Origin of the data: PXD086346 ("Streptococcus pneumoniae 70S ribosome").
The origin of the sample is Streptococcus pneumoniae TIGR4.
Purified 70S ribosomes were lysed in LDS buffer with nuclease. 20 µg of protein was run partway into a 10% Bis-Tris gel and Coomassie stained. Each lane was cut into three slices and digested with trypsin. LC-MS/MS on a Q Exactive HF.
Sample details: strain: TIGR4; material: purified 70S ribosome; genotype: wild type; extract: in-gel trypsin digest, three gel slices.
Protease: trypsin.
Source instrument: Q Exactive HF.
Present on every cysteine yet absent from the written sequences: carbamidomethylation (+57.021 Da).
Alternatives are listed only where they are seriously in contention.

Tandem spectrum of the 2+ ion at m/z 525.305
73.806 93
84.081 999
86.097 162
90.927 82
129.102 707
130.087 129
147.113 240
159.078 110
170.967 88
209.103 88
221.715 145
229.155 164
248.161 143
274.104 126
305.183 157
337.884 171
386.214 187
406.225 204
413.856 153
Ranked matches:
1. KGMTILTGTK: probable
Elemental formula: C45H84N12O14S | Bond coverage: 4 of 9 | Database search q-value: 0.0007 | Neutral mass: 1048.595 Da | Residues whose order the peaks leave open: K1-L6
Ions assigned: 84.081 = imm(K-NH3); 86.097 = imm(L/I); 129.102 = y1-H2O; 130.087 = y1-NH3; 147.113 = y1; 248.161 = y2; 305.183 = y3; 406.225 = y4